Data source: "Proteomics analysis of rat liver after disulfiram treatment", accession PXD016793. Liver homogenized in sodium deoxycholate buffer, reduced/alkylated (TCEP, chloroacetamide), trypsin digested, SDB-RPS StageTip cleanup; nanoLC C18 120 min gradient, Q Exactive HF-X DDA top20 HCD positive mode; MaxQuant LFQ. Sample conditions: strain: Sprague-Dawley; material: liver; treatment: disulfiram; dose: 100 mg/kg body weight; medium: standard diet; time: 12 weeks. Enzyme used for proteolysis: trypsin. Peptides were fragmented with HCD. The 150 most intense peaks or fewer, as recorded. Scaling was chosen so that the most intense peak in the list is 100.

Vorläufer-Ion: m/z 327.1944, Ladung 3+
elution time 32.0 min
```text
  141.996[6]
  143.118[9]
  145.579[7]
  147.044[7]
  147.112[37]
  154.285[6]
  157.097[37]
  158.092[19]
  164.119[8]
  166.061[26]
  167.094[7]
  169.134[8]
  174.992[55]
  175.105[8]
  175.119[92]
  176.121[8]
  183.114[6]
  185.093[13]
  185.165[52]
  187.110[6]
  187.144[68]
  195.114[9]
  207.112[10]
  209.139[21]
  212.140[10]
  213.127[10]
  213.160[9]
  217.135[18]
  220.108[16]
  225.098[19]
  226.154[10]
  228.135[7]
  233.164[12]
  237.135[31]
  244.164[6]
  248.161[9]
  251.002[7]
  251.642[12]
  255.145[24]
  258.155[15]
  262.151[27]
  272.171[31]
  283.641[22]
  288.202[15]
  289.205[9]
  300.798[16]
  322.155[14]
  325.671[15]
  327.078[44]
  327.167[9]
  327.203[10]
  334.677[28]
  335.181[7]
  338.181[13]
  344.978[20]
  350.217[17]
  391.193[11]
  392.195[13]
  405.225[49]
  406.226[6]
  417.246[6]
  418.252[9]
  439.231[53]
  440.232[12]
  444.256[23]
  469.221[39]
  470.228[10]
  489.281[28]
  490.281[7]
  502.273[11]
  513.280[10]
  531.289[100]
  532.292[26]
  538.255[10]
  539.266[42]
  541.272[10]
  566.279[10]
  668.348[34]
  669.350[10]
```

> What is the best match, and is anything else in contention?
1) VLVHSATPR [0.99]

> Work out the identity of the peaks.
158.092  y1-NH3
175.119  y1
176.121  y1+i
185.165  a2
187.110  y3(2+)
213.160  b2
255.145  y2-NH3
272.171  y2
334.677  y6(2+)
335.181  y6(2+)+i
350.217  int LVH
444.256  y4
513.280  y5-H2O
531.289  y5
532.292  y5+i
668.348  y6
669.350  y6+i

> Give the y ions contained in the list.
y1, y2, y3, y4, y5 and y6.

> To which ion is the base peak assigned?
The signal at m/z 531.289 corresponds to y5, namely the last 5 residues (SATPR), charge 1+.

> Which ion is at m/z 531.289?
At m/z 531.289 the ion is y5, which denotes the last 5 residues (SATPR), charge 1+.

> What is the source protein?
Peroxisomal leader peptide-processing protease (Tysnd1, F7FC90), residues 382 to 390.